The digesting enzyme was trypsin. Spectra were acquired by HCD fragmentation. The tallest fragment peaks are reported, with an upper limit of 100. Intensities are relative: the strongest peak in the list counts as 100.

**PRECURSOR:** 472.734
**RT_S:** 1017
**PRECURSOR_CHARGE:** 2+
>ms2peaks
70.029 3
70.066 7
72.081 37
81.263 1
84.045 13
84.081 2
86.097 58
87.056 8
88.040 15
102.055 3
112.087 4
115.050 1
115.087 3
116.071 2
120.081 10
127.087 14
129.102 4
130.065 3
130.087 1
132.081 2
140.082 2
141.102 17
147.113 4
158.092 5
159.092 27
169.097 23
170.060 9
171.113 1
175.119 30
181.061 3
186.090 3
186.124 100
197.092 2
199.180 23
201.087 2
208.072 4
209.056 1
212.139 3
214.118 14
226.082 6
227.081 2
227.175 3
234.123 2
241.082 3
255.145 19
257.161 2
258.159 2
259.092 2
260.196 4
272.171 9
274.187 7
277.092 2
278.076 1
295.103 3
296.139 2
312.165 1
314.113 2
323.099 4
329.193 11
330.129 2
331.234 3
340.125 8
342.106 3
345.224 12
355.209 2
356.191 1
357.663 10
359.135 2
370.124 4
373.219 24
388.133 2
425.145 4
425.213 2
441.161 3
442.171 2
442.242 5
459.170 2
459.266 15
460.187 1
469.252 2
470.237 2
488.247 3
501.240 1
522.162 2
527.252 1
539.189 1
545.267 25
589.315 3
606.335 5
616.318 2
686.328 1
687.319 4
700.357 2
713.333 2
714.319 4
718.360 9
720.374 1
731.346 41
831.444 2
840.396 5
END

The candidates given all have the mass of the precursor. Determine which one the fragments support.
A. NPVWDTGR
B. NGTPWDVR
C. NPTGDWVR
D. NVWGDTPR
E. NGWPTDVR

NVWGDTPR, candidate D. Count of matched b and y ions: 2 for A, 2 for B, 2 for C, 7 for D and 2 for E.

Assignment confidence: 99%
Identified fragments: 70.066 (imm. P), 72.081 (imm. V), 87.056 (a1), 88.040 (imm. D), 112.087 (imm. R-NH3), 158.092 (y1-NH3), 159.092 (imm. W), 175.119 (y1), 186.124 (a2), 197.092 (b2-NH3), 214.118 (b2), 255.145 (y2-NH3), 272.171 (y2), 355.209 (y3-H2O), 356.191 (y3-NH3), 357.663 (y6-NH3++), 359.135 (internal WGD), 373.219 (y3), 470.237 (y4-H2O), 488.247 (y4), 527.252 (y5-H2O), 545.267 (y5), 713.333 (y6-H2O), 714.319 (y6-NH3), 731.346 (y6)